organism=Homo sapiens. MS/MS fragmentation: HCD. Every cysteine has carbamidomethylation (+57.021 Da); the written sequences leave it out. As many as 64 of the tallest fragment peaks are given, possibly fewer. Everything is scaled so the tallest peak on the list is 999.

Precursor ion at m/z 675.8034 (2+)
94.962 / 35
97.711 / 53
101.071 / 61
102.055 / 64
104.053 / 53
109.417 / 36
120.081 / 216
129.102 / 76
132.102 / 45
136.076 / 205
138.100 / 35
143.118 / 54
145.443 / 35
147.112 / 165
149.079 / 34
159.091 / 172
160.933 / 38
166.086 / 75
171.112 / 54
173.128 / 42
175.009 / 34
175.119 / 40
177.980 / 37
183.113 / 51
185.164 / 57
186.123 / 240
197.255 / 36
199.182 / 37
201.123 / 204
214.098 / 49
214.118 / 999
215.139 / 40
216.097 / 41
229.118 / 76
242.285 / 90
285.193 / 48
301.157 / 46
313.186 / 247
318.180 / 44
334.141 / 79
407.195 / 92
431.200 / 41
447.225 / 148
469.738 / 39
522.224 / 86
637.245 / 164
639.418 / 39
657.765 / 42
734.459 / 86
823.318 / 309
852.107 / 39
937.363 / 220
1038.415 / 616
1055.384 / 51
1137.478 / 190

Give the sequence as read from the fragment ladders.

A neutral mass of 1349.592 Da follows from the precursor at m/z 675.8034 with charge 2+.

y-ion series, C-terminus onward, starting at 19.018 (water plus a proton):
y1 147.112: +128.094 = K
y3 407.195: +260.083 = a gap, perhaps E + M
y4 522.224: +115.029 = D
y5 637.245: +115.021 = D
y6 823.318: +186.073 = W
y7 937.363: +114.045 = N
y8 1038.415: +101.052 = T
y9 1137.478: +99.063 = V
From the final y ion to the whole peptide (MH+): 213.12 = a gap, perhaps G + R, or N + V

The b ladder begins at 1.007 (a proton) and is read from the N-terminus:
b2 214.118: +213.111 = a gap, perhaps G + R, or N + V
b3 313.186: +99.068 = V

So far the sequence reads [213.111 Da]VTNWDD[260.083 Da]K, with masses in place of the unread parts.

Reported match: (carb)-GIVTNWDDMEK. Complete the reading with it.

(carb)-GI weighs 213.111, for the gap of 213.111.
ME weighs 260.083, for the gap of 260.083.
Calculated mass 1349.592 Da; observed 1349.592 Da.

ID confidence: 99%
Assigned peaks: y1 at 147.11; y3 at 407.20; y4 at 522.22; y5 at 637.25; y6 at 823.32; y7 at 937.36; y8 at 1038.42; y9 at 1137.48; b2 at 214.12; b3 at 313.19; y1-H2O at 129.10; a2 at 186.12; a3 at 285.19; int(VT-CO) at 173.13; int(VT-H2O) at 183.11; int(VT) at 201.12; int(TN) at 216.10; imm(E) at 102.06; imm(M) at 104.05; imm(W) at 159.09